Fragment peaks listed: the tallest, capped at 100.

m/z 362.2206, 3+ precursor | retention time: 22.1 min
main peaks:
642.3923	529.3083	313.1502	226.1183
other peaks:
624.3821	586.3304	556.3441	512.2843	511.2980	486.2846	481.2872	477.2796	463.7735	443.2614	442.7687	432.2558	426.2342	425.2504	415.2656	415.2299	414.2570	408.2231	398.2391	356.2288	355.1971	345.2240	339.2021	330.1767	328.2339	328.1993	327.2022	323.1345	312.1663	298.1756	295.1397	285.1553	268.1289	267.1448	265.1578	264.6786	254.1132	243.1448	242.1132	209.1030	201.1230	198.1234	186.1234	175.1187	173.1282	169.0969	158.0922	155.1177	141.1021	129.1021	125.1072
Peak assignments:
ion	m/z
y1 +R	175.1187
y3 +GI	345.2240
y4 +S	432.2558
y5 +P	529.3083
y5²⁺	265.1578
y6 +I	642.3923
y7²⁺ +K[Carbamidomethyl]	414.2570
y8²⁺ +G	442.7687
y9²⁺ +S	486.2846
b2 +LS	201.1230
b4 +GK[Carbamidomethyl]	443.2614
b5 +I	556.3441
b6²⁺ +P	327.2022
y1-NH3	158.0922
y3-NH3	328.1993
y4-NH3	415.2299
y5-H2O	511.2980
y5-NH3	512.2843
y6-H2O	624.3821
y9-H2O²⁺	477.2796
b4-H2O	425.2504
b4-NH3	426.2342
a2	173.1282
a4	415.2656
internal-PSG	242.1132
internal-GK[Carbamidomethyl]	243.1448
internal-IPS	298.1756
internal-SGK[Carbamidomethyl]-H2O	312.1663
internal-SGK[Carbamidomethyl]	330.1767
internal-IPSG	355.1971
internal-GK[Carbamidomethyl]I	356.2288
Best match: LSGK[Carbamidomethyl]IPSGIR
Estimated confidence: 90%
PTMs: carbamidomethylation on K4
Elemental formula: C47H85N15O14
Theoretical neutral mass: 1083.6400 Da
Precursor error: -0.1 ppm
Cleavages seen: 8 of 9
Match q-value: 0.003
Precursor neutral mass: 1083.640 Da
Stretches of unproven order: G8-I9

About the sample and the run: The biological source of the sample is Arabidopsis thaliana. The sample: material: seedlings, MIK2-HA gel band; genotype: 35S::MIK2-HA overexpression; time: 2 weeks; medium: 1/2 MS plates; extract: anti-HA immunoprecipitation, in-gel trypsin digest. The enzyme used for digestion was trypsin. Peptides were fragmented with HCD and the spectra were recorded on Orbitrap Fusion Lumos.